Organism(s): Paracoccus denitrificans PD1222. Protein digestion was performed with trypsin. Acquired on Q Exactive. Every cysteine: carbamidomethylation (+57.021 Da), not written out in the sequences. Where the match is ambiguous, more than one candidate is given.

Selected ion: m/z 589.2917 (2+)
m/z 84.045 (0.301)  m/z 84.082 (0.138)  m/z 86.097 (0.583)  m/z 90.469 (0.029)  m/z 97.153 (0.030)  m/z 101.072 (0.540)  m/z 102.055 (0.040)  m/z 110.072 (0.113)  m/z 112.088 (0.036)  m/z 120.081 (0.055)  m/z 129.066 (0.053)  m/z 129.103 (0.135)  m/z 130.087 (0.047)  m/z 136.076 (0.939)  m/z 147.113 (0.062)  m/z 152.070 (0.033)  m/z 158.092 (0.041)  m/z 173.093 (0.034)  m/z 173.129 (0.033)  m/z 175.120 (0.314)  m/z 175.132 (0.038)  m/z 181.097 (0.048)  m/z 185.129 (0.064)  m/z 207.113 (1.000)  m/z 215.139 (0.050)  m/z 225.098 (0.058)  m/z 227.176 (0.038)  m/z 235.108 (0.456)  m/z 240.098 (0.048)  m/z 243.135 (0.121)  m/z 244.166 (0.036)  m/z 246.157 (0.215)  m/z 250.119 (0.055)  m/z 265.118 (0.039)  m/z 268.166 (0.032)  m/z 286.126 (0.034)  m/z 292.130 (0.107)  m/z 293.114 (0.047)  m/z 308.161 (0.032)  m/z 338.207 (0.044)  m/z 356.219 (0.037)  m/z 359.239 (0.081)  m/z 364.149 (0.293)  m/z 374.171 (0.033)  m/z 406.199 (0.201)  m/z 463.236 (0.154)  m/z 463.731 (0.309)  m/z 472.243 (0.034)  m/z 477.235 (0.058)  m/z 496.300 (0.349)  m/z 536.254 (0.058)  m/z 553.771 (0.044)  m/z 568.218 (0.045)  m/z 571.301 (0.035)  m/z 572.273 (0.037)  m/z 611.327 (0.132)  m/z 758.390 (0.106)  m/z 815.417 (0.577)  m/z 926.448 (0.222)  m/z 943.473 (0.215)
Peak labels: y1 +R 175.120, y2 +A 246.157, y3 +I 359.239, y4 +H 496.300, y5 +D 611.327, y6 +F 758.390, y7 +G 815.417, y8 +Q 943.473, y8++ 472.243, y9++ +Y 553.771, b2 +AY 235.108, y1-NH3 158.092, y8-NH3 926.448, y8-H2O++ 463.236, y8-NH3++ 463.731, a2 207.113, IA internal 185.129, YQ internal 292.130, immonium Q-NH3 84.045, immonium L/I 86.097, immonium Q 101.072, immonium H 110.072, immonium R-NH3 112.088, immonium F 120.081, immonium Y 136.076
Assignment: AYQGFDHIAR (99%)
PTMs: none
Elemental formula: C53H76N16O15
Matched intensity: 76%
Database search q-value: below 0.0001
Residues whose order the peaks leave open: none